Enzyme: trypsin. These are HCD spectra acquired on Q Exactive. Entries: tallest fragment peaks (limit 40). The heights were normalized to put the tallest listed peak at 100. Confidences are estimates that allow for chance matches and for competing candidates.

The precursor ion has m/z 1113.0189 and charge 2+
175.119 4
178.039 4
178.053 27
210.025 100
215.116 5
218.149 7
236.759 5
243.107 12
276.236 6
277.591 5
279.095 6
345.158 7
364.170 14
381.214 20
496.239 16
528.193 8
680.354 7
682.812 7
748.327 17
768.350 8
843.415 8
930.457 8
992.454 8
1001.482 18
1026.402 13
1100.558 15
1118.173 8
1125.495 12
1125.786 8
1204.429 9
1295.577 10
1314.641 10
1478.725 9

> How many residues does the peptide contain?
It has 20 residues.

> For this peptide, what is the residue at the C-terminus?
Lysine (K).

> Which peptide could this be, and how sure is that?
GGQFDKDYDVVASYAIDYAK [almost certain, 99%]

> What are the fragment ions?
{"218.15": "y2", "381.21": "y3", "496.24": "y4", "680.35": "y6", "843.42": "y7", "930.46": "y8", "1001.48": "y9", "1100.56": "y10", "1314.64": "y12", "243.11": "b3", "748.33": "b7", "1026.40": "b9", "1125.50": "b10", "1295.58": "b12", "682.81": "b13-H2O^2", "215.12": "a3", "279.10": "int DY"}

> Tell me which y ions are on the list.
y2, y3, y4, y6, y7, y8, y9, y10 and y12.